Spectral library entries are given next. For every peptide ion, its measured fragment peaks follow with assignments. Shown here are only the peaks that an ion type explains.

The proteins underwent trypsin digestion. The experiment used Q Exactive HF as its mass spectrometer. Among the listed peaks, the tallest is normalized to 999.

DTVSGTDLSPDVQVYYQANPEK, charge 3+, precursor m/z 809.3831
[
	(129.102 : 427) (y1-H2O)
	(136.075 : 348) (imm. Y)
	(147.113 : 111) (y1)
	(187.107 : 72) (y3++)
	(189.087 : 122) (a2)
	(199.071 : 174) (b2-H2O)
	(200.139 : 62) (internal-VQ-CO)
	(201.123 : 74) (internal-TV)
	(213.087 : 271) (internal-PD)
	(217.081 : 234) (b2)
	(227.102 : 105) (internal-PE)
	(228.134 : 127) (internal-VQ)
	(292.128 : 89) (internal-YQ)
	(298.139 : 434) (b3-H2O)
	(300.119 : 93) (internal-SPD)
	(312.155 : 158) (internal-PDV)
	(316.150 : 148) (b3)
	(355.196 : 61) (y3-H2O)
	(361.135 : 147) (internal-SGTD)
	(373.207 : 711) (y3)
	(385.171 : 68) (b4-H2O)
	(399.187 : 92) (internal-SPDV)
	(403.181 : 120) (b4)
	(440.213 : 297) (internal-PDVQ)
	(455.192 : 67) (internal-YYQ)
	(470.223 : 72) (y4-NH3)
	(487.250 : 291) (y4)
	(539.281 : 145) (internal-PDVQV)
	(543.240 : 180) (b6-H2O)
	(558.287 : 349) (y5)
	(561.250 : 150) (b6)
	(611.297 : 78) (y10-H2O++)
	(669.318 : 134) (y6-NH3)
	(686.345 : 379) (y6)
	(702.342 : 61) (internal-PDVQVY)
	(771.348 : 109) (b8-H2O)
	(775.875 : 144) (y13++)
	(789.364 : 120) (b8)
	(819.390 : 65) (y14++)
	(849.408 : 654) (y7)
	(858.381 : 259) (b9-H2O)
	(876.392 : 144) (b9)
	(1012.471 : 999) (y8)
	(1070.460 : 55) (b11-H2O)
	(1088.471 : 86) (b11)
	(1111.539 : 506) (y9)
	(1169.528 : 73) (b12-H2O)
	(1187.542 : 59) (b12)
	(1222.576 : 94) (y10-NH3)
	(1239.600 : 215) (y10)
	(1315.596 : 57) (b13)
	(1550.746 : 233) (y13)
]
Certainty: 0.99

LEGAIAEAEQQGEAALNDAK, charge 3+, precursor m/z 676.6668
[
	(129.066 : 60) (internal-GA)
	(129.102 : 825) (y1-H2O)
	(147.113 : 80) (y1)
	(173.092 : 69) (internal-AE-CO)
	(183.076 : 64) (internal-AE-H2O)
	(185.128 : 65) (internal-AI)
	(187.071 : 145) (internal-EG)
	(201.087 : 227) (internal-AE)
	(215.139 : 281) (a2)
	(218.150 : 180) (y2)
	(240.097 : 220) (internal-EQ-H2O)
	(242.150 : 105) (internal-GAI)
	(243.134 : 225) (b2)
	(256.165 : 83) (internal-AIA)
	(257.124 : 117) (internal-QQ)
	(258.108 : 311) (internal-EQ)
	(272.124 : 80) (internal-AEA)
	(300.155 : 192) (b3)
	(313.187 : 65) (internal-GAIA)
	(314.171 : 60) (internal-IAE)
	(329.145 : 160) (internal-AEQ)
	(333.175 : 170) (y3)
	(343.160 : 67) (internal-LND)
	(343.197 : 89) (a4)
	(353.181 : 113) (b4-H2O)
	(371.191 : 385) (b4)
	(430.193 : 64) (y4-NH3)
	(447.219 : 297) (y4)
	(456.280 : 165) (a5)
	(484.275 : 202) (b5)
	(499.748 : 96) (y10-H2O++)
	(555.314 : 96) (b6)
	(560.304 : 332) (y5)
	(563.777 : 186) (y11-H2O++)
	(631.341 : 518) (y6)
	(684.357 : 219) (b7)
	(702.376 : 697) (y7)
	(755.392 : 128) (b8)
	(831.419 : 248) (y8)
	(871.418 : 68) (y9-NH3)
	(884.433 : 137) (b9)
	(888.440 : 999) (y9)
	(999.470 : 209) (y10-NH3)
	(1012.491 : 74) (b10)
	(1016.496 : 232) (y10)
	(1127.533 : 128) (y11-NH3)
	(1144.557 : 62) (y11)
]
Certainty: 0.99

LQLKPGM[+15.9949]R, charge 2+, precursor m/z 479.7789
[
	(175.119 : 91) (y1)
	(225.123 : 196) (b2-NH3)
	(242.150 : 852) (b2)
	(355.234 : 82) (b3)
	(412.229 : 464) (y4-CH4SO)
	(414.725 : 132) (y7-NH3++)
	(423.239 : 103) (y7++)
	(447.779 : 999) (prec-CH4SO++)
	(476.230 : 812) (y4)
	(540.325 : 225) (y5-CH4SO)
	(604.324 : 309) (y5)
	(653.410 : 725) (y6-CH4SO)
	(717.407 : 512) (y6)
]
Certainty: 0.98

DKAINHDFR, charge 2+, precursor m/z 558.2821
[
	(120.081 : 61) (imm. F)
	(158.093 : 36) (y1-NH3)
	(175.119 : 127) (y1)
	(226.118 : 245) (b2-H2O)
	(228.134 : 75) (internal-IN)
	(244.129 : 143) (b2)
	(252.110 : 44) (internal-NH)
	(297.156 : 159) (b3-H2O)
	(315.166 : 215) (b3)
	(322.187 : 999) (y2)
	(367.136 : 41) (internal-NHD)
	(400.256 : 48) (a4)
	(428.249 : 84) (b4)
	(436.722 : 184) (y7++)
	(500.769 : 215) (y8++)
	(549.772 : 74) (prec-NH3++)
	(574.273 : 157) (y4)
	(671.289 : 45) (y5-NH3)
	(679.350 : 76) (b6)
	(688.315 : 532) (y5)
	(794.381 : 299) (b7)
	(801.400 : 474) (y6)
	(855.405 : 62) (y7-NH3)
	(872.437 : 617) (y7)
]
Certainty: 0.99